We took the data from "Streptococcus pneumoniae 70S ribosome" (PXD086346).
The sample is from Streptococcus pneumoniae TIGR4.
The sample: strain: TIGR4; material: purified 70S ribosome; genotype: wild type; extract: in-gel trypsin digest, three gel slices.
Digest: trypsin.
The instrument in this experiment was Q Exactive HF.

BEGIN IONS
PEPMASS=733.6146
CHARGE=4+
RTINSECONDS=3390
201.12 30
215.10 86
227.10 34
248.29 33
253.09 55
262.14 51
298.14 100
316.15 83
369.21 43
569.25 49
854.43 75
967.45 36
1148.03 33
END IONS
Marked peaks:
int. TV 201.12
b(2) 215.10
int. PE 227.10
int. HD 253.09
y(2) 262.14
b(3)-H2O 298.14
b(3) 316.15
y(7) 854.43
Call: VDTVVISTQHDPEATNEQIHQDVIDK
Estimated confidence: possible, 60%
Alternative assignments: another sequence or form (possible, 40%)